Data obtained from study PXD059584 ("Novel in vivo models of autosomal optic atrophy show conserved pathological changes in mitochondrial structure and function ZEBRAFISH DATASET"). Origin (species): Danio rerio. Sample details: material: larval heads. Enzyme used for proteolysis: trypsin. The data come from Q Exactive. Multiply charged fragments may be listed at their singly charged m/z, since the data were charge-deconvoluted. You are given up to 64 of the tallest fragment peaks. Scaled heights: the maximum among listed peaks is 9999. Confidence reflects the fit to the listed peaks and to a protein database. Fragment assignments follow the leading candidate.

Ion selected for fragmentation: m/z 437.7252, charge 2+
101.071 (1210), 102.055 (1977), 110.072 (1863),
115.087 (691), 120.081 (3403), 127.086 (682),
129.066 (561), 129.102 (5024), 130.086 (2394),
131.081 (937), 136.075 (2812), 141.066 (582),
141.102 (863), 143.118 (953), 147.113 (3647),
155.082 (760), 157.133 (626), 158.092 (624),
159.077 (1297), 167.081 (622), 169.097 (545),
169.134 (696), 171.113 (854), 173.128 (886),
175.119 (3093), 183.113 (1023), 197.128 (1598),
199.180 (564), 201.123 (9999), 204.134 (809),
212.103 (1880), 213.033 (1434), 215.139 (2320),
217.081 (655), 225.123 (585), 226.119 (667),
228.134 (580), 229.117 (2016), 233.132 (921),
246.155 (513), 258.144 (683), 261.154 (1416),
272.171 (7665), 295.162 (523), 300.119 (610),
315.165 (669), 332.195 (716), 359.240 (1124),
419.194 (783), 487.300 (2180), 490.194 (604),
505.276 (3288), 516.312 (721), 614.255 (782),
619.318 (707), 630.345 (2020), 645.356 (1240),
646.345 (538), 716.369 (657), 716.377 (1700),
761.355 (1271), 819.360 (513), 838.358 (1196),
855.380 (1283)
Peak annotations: y1 147.113; y2 261.154; y4 505.276; y5 619.318; y6 716.369; b2 159.077; y1-H2O 129.102; y1-NH3 130.086; b2-H2O 141.066; a2 131.081; a3 228.134; Imm-F 120.081
Candidates, best first:
1. TGPNPFNK (confident)
Modifications: none; Elemental formula: C39H59N11O12; Matched intensity: 25%; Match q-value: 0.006; Taxon: Danio rerio; Neutral mass: 873.436 Da; Residues whose order the peaks leave open: T1-G2, P5-F6